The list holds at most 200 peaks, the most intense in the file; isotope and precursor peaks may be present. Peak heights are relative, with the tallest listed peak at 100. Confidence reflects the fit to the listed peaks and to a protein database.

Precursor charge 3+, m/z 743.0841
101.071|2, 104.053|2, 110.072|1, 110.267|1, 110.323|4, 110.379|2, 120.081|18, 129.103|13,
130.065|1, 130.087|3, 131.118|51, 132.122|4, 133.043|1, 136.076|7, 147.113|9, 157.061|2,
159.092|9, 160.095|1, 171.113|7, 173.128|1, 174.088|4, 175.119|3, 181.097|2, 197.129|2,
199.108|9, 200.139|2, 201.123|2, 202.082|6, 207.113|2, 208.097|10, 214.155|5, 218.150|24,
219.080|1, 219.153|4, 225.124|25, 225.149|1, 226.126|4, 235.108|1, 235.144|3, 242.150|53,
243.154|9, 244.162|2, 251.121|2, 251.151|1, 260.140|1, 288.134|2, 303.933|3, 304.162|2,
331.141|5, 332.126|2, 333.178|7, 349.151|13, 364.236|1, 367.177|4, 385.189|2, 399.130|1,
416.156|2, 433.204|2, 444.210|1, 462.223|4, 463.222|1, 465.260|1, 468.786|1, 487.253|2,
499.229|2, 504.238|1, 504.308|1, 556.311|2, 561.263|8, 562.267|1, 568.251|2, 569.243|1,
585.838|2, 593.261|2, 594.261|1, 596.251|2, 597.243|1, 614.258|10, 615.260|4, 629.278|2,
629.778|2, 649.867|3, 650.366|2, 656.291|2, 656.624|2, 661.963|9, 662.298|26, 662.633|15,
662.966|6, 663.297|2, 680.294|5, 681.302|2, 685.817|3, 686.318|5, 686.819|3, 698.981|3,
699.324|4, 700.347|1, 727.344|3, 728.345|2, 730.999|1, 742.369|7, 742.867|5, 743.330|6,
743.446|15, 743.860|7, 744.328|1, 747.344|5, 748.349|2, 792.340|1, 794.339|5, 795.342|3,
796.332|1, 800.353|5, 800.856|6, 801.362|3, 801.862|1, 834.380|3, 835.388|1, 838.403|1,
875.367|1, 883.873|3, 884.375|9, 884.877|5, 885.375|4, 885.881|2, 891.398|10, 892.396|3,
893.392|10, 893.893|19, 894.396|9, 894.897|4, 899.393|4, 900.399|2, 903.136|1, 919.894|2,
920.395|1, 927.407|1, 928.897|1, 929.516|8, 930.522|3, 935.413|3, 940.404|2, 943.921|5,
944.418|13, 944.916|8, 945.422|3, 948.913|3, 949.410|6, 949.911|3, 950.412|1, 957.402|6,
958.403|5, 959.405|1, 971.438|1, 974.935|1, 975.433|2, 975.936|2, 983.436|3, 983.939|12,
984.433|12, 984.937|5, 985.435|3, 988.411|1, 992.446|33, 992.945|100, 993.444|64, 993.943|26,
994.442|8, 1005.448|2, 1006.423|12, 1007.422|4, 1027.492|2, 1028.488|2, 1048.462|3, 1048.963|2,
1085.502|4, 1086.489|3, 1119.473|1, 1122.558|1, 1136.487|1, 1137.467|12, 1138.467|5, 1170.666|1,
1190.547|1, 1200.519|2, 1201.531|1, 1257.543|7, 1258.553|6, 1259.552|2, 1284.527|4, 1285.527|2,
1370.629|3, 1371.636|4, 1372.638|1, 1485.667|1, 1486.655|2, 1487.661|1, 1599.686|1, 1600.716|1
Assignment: KVNRIPLDAYQPYLGPGTPK, highly likely
Modifications: none
Elemental formula: C103H163N27O28
Share of listed intensity explained: 5%
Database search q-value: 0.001
Protein match: Mitotic interactor and substrate of PLK1 (Misp, Q9D279)
Organism: Mus musculus
Residues whose order the peaks leave open: K1-D8, P12-L14, G15-P19
Explained peaks: 147.113 y1 +K; 556.311 y6; 929.516 y9 +PYL; 465.260 y9^2; 468.786 b8^2; 504.308 b9^2 +A; 1170.666 b10 +Y; 585.838 b10^2; 649.867 b11^2 +Q; 129.103 y1-H2O; 130.087 y1-NH3; 101.071 immonium Q; 136.076 immonium Y; 650.366 b11^2 isotope; 930.522 y9 isotope
Likely co-fragmented peptide: LQPTWNDLGDKYNSMEDAK (3+), giving 218.150 y2; 242.150 b2; 333.178 y3; 462.223 y4; 593.261 y5; 680.294 y6; 794.339 y7; 957.402 y8; 1085.502 y9; 1200.519 y10; 1257.543 y11; 1370.629 y12; 1485.667 y13

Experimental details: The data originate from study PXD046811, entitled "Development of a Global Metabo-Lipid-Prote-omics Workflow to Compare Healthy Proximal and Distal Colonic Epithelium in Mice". Source organism: Mus musculus. MTBE/MeOH/NH4Cl extraction; protein pellet lysed in urea, reduced, alkylated, trypsin digested, C18 desalted; nanoLC Q Exactive HF-X, DDA, positive mode. Conditions of this sample: genotype: wild type; health: healthy. The enzyme used for digestion was trypsin. Setup: Q Exactive HF-X, HCD.